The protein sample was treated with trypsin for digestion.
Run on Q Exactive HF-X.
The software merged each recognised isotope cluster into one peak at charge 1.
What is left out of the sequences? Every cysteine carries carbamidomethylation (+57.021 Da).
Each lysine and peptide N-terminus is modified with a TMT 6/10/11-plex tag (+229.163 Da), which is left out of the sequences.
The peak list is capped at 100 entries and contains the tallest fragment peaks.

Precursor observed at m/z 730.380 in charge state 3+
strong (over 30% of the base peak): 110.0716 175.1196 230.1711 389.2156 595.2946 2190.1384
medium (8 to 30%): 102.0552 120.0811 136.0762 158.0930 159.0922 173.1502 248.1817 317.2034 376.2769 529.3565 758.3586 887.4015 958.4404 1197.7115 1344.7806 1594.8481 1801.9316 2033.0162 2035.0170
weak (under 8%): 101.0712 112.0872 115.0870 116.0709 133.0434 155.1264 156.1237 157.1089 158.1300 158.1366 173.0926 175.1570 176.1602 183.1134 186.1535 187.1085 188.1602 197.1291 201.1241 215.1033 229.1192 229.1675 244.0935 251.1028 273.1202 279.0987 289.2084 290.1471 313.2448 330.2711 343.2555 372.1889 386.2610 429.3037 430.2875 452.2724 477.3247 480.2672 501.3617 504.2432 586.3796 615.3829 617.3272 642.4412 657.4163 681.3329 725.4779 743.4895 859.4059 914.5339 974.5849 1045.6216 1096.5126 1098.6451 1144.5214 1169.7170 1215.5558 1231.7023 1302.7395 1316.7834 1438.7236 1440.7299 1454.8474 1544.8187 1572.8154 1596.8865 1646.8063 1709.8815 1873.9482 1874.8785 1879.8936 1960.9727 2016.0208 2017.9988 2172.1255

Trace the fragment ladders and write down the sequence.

Taking the precursor at m/z 730.380 with its charge of 3+, we get a neutral mass of 2188.118 Da.

Take water plus a proton (19.018) as the start and read the y series from the C-terminus:
y1 175.1196: +156.1018 = R
y2 290.1471: +115.0275 = D
y3 389.2156: +99.0685 = V
y4 504.2432: +115.0276 = D
y5 617.3272: +113.0840 = L/I
y6 974.5849: +357.2577 = K(+229.16)
y7 1045.6216: +71.0367 = A
y8 1231.7023: +186.0807 = W
y9 1302.7395: +71.0372 = A
y11 1594.8481: +292.1086 = a gap consistent with E + Y
y12 1709.8815: +115.0334 = D
Last y ion to MH+: 479.24 = a gap consistent with S + Y, after taking off the terminal +229.16

b series from the N-terminal end, starting value H+ (1.007):
b1 317.2034: +316.1961 = S with the terminal +229.16
b2 480.2672: +163.0638 = Y
b3 595.2946: +115.0274 = D
b4 758.3586: +163.0640 = Y
b5 887.4015: +129.0429 = E
b6 958.4404: +71.0389 = A
b7 1144.5214: +186.0810 = W
b8 1215.5558: +71.0344 = A
b9 1572.8154: +357.2596 = K(+229.16)

The match is the peptide SYDYEAWAKLDVDR. Its calculated mass is 2188.121 Da. The ladders do not distinguish L from I.

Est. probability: 99%
Annotation: 175.1196 = y1 +R | 290.1471 = y2 +D | 389.2156 = y3 +V | 504.2432 = y4 +D | 617.3272 = y5 +L | 974.5849 = y6 +K | 1045.6216 = y7 +A | 1231.7023 = y8 +W | 1302.7395 = y9 +A | 1594.8481 = y11 +YE | 1709.8815 = y12 +D | 317.2034 = b1 +S | 480.2672 = b2 +Y | 595.2946 = b3 +D | 758.3586 = b4 +Y | 887.4015 = b5 +E | 958.4404 = b6 +A | 1144.5214 = b7 +W | 1215.5558 = b8 +A | 1572.8154 = b9 +K | 157.1089 = y1-H2O | 158.0930 = y1-NH3 | 273.1202 = y2-NH3 | 372.1889 = y3-NH3 | 289.2084 = a1 | 452.2724 = a2 | 859.4059 = a5 | 1544.8187 = a9 | 586.3796 = int. KLD | 615.3829 = int. WAK | 657.4163 = int. AKLD | 102.0552 = imm. E | 112.0872 = imm. R-NH3 | 136.0762 = imm. Y | 159.0922 = imm. W | 230.1711 = tag ion